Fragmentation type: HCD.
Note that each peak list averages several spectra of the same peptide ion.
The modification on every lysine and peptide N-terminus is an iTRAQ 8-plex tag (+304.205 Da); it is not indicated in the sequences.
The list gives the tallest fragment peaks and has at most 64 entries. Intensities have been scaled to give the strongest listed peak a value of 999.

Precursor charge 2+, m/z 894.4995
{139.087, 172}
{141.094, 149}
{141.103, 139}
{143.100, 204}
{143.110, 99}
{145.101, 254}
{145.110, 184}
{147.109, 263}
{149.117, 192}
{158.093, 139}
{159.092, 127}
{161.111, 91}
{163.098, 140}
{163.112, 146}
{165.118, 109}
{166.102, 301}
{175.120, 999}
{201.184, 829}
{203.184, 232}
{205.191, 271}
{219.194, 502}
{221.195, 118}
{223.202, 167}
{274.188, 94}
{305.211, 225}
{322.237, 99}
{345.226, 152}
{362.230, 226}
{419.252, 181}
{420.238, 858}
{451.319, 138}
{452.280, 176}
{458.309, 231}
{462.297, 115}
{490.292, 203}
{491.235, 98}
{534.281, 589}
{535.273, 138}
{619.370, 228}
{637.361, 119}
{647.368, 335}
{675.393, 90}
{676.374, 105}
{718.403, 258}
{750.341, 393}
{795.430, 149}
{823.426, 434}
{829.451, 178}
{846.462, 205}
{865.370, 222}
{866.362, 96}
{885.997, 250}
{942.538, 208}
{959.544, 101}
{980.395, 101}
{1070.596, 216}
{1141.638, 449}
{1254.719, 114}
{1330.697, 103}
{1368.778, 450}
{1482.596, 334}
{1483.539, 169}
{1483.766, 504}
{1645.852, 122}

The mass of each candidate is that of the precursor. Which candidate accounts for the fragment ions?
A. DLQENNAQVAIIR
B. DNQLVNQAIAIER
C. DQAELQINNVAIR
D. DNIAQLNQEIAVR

Select D (DNIAQLNQEIAVR). Matched fragment ions of the b and y series: 3 for A, 5 for B, 5 for C and 17 for D.

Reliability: 0.99
Interpreted peaks: 158.093 = y1-NH3; 175.120 = y1; 274.188 = y2; 305.211 = cleaved tag; 345.226 = y3; 420.238 = b1; 458.309 = y4; 534.281 = b2; 619.370 = a3; 647.368 = b3; 676.374 = y12-NH3^2+; 718.403 = b4; 829.451 = y7; 846.462 = b5; 885.997 = prec-NH3^2+; 942.538 = y8; 959.544 = b6; 1070.596 = y9; 1141.638 = y10; 1254.719 = y11; 1330.697 = b9; 1368.778 = y12